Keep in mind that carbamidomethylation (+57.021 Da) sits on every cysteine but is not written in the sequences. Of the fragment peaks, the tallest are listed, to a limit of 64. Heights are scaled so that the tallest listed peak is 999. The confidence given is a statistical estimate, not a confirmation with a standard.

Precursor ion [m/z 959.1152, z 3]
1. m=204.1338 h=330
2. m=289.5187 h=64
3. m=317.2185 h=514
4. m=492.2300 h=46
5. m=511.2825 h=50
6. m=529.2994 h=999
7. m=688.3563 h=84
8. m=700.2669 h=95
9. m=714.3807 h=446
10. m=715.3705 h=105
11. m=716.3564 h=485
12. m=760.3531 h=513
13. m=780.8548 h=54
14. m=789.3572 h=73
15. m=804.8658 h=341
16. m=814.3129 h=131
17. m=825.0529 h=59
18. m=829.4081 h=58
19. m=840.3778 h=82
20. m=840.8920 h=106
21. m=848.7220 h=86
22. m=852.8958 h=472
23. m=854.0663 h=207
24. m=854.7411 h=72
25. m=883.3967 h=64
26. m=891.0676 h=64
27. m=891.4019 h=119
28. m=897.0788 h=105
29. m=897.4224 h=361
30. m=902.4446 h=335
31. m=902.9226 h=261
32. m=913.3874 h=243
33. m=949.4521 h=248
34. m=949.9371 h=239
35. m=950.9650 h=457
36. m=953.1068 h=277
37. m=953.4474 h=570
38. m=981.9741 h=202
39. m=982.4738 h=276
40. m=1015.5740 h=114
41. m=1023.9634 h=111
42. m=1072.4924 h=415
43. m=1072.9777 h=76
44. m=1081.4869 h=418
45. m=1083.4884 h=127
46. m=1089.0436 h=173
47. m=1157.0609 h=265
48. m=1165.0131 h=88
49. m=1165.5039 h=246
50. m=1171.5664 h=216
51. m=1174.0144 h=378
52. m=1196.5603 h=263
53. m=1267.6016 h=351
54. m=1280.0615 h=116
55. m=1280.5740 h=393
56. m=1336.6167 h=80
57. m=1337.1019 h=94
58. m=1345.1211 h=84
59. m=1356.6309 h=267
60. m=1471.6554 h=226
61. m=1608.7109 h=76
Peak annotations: y2 +GK 204.1338; y3 +L 317.2185; y5 +PD 529.2994; y7 +GQ 714.3807; y8 +D 829.4081; y10 +NE 1072.4924; y11 +V 1171.5664; y13 +GQ 1356.6309; y14 +D 1471.6554; y15 +H 1608.7109; y15 2+ 804.8658; y16 2+ +A 840.3778; y19 2+ +GLL 981.9741; y22 2+ +HNV 1157.0609; y24 2+ +SC 1280.5740; y24 3+ 854.0663; y25 2+ +E 1345.1211; y25 3+ 897.0788; b6 700.2669; b7 +N 814.3129; b8 +V 913.3874; b10 +GL 1083.4884; b11 +L 1196.5603; b12 +A 1267.6016; b14 2+ +HD 760.3531; b16 2+ +GQ 852.8958; b19 2+ +VNE 1023.9634; b20 2+ +D 1081.4869; b22 2+ +GQ 1174.0144; b24 2+ +PD 1280.0615; b25 2+ +L 1336.6167; y5-H2O 511.2825; b20-NH3 2+ 1072.9777; b22-H2O 2+ 1165.0131; b22-NH3 2+ 1165.5039; precursor-H2O 3+ 953.1068; precursor-NH3 3+ 953.4474; y19 2+ M+1 982.4738
Call: SVESCHNVGLLAHDGQVNEDGQPDLGK - very high, 99%
Formula: C118H187N37O45S
Calculated mass: 2874.3202 Da
Intensity explained: 73%
Cleavages seen: 18 of 26
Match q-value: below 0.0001
Source protein: Cytochrome c oxidase assembly factor 7 (Coa7, Q921H9)
Location: 107-133
Taxon: Mus musculus

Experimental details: Organism(s): Mus musculus. Recorded for this sample: material: primary hepatocytes; genotype: liver-specific Cluh knockout. Proteolytic enzyme: trypsin. Instrument: Q Exactive (fragmentation by HCD).